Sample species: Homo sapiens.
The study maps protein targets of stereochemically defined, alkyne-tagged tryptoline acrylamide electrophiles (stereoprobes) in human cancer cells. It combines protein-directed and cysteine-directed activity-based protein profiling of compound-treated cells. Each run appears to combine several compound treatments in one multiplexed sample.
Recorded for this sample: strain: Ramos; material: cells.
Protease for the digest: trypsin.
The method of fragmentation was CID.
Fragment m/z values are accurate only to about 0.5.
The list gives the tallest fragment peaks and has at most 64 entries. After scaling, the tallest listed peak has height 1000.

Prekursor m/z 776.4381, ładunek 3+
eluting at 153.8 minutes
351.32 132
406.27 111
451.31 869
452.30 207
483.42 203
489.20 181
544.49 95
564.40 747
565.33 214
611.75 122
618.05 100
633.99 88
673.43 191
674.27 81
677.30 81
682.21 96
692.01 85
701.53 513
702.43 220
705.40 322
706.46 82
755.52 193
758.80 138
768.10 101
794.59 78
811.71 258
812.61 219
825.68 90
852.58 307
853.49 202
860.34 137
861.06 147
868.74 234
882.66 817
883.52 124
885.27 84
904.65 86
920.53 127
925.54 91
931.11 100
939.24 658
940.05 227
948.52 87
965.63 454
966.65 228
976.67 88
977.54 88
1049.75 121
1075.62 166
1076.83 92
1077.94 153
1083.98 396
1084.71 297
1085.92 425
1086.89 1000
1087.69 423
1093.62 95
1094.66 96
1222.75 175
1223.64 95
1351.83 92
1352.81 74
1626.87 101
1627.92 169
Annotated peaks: y1 451.31; y2 564.40; y3 701.53; y3 2+ 351.32; y7 2+ 618.05; y8 2+ 682.21; b4 705.40; b5 852.58; b6 965.63; b6 2+ 483.42; b7 1093.62; b8 1222.75; b8 2+ 611.75; b9 1351.83; b11 1626.87; b12 2+ 882.66; b13 2+ 939.24; b7-H2O 1075.62; y5 or y13 2+ 976.67; y1 M+1 452.30; y2 M+1 565.33; y3 M+1 702.43; b4 M+1 706.46; b5 M+1 853.49; b6 M+1 966.65; b8 M+1 1223.64; b9 M+1 1352.81
Plausible peptides:
1. (+304.21)-ALTDFIQEEFQHLK(+304.21) - secure
Modified residues: a TMTpro tag on the N-terminus and a TMTpro tag on K14
Chemical formula: C95[13C]14H169N21[15N]4O30
Calculated mass: 2326.2818 Da
Mass error: +4.6 ppm
Explained intensity: 52%
Protein: Tafazzin (TAFAZZIN, Q16635)
Position in protein: 235-248
Neutral mass: 2326.292 Da